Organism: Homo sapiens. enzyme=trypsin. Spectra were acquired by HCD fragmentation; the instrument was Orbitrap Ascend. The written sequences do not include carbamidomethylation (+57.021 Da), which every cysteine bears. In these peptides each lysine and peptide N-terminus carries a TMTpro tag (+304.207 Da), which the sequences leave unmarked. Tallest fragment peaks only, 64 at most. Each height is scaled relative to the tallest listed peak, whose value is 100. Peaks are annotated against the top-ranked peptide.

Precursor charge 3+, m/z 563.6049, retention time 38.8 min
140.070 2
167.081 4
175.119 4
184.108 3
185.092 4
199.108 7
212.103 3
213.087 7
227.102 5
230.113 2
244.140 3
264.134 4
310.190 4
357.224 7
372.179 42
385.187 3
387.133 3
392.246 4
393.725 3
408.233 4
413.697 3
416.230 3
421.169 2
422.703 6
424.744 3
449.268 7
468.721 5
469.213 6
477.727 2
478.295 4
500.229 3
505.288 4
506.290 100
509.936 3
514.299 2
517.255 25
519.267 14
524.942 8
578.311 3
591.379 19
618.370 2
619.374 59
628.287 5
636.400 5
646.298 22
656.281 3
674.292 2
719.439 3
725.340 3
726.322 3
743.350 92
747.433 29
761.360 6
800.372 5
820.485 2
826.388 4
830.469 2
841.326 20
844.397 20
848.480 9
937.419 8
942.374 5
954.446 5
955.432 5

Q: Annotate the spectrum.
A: 175.119: y1+, 841.326: y6+, 421.169: y6++, 942.374: y7+, 392.246: b1+, 449.268: b2+, 506.290: b3+, 619.374: b4+, 747.433: b5+, 848.480: b6+, 244.140: y2-H3PO4+, 357.224: y3-H3PO4+, 517.255: y4-H3PO4+, 646.298: y5-H3PO4+, 743.350: y6-H3PO4+, 372.179: y6-H3PO4++, 844.397: y7-H3PO4+, 422.703: y7-H3PO4++, 830.469: b6-H2O+, 478.295: a3+, 591.379: a4+, 719.439: a5+, 820.485: a6+, 199.108: int(TP), 212.103: int(QT-H2O), 227.102: int(PE), 230.113: int(QT), 387.133: int(PEC)

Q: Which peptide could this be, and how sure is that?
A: SGGLQTPECLS(+79.97)R - almost certain

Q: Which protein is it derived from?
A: Forkhead box protein K1 (FOXK1, P85037), residues 431 to 442.

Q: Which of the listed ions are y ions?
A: y1, y6 and y7.